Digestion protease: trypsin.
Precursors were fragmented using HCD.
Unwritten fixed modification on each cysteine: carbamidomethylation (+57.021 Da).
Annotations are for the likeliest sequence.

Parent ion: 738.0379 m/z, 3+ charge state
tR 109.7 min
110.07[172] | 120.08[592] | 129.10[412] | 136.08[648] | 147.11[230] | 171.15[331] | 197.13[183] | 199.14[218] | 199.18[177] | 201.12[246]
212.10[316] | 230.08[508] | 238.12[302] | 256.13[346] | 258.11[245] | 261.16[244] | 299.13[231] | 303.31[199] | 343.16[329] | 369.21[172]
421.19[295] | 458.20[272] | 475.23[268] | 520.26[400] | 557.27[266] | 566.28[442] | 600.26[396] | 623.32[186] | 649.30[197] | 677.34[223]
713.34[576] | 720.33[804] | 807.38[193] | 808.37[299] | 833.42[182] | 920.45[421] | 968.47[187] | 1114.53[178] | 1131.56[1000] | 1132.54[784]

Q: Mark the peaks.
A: y1 147.11, y2 261.16, y3 421.19, y4 520.26, y5 649.30, y6 720.33, y7 833.42, y8 920.45, y10 1131.56, y10^2 566.28, b2 230.08, b3 343.16, b6 600.26, b7 713.34, b10 968.47, y1-H2O 129.10, y10-NH3 1114.53, y10-H2O^2 557.27, internal-SL 201.12, internal-PN 212.10, internal-PAS-H2O 238.12, internal-PAS 256.13, internal-GAE 258.11, internal-PNS 299.13, internal-IPAS 369.21

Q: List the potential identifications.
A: NDLGAEIPASLPNSLAEVCNK [firm, 99%]

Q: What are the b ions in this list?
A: b2, b3, b6, b7 and b10.

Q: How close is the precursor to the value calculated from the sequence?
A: The theoretical m/z is 738.0353, which gives an error of +3.5 ppm.